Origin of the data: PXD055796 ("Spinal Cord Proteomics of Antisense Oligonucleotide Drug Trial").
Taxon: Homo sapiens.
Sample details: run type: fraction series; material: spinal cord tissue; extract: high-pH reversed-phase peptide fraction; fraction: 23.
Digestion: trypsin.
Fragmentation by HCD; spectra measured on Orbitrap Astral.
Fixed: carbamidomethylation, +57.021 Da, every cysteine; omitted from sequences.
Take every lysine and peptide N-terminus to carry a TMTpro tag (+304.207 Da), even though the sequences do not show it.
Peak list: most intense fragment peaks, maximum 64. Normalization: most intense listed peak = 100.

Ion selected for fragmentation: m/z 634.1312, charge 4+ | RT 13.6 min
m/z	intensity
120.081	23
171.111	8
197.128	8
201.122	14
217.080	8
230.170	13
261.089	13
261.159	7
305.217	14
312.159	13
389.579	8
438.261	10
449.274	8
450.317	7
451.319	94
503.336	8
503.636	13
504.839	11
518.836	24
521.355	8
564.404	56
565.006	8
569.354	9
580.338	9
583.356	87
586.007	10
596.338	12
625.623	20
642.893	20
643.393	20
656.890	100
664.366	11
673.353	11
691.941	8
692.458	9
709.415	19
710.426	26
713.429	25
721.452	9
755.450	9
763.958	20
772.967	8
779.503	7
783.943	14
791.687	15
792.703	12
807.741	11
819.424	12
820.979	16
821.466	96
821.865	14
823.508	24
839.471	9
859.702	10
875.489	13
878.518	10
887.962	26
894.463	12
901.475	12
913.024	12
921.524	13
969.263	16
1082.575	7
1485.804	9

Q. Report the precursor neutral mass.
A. Mass (neutral) 2532.496 Da, computed as (m/z − 1.00728) × 4.

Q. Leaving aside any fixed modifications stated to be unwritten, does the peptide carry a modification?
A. No modification to report.

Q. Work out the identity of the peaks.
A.
120.081  imm(F)
171.111  int. IG
201.122  int. LS
217.080  int. TD
261.159  int. FL
305.217  whole tag
451.319  y1
518.836  b4²⁺
564.404  y2
583.356  b5²⁺
656.890  b6²⁺
692.458  y3
713.429  b7²⁺
755.450  b8-NH3²⁺
763.958  b8²⁺
779.503  y4
821.466  b9²⁺
913.024  b11-NH3²⁺
921.524  b11²⁺

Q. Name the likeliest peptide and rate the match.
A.
1. KIGEEFLTDLSQLK, probability 99%

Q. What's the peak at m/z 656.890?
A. m/z 656.890 = b6²⁺; the first 6 residues (KIGEEF), charge 2+.

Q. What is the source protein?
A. Glycogen phosphorylase, brain form (PYGB, P11216), residues 507 to 520.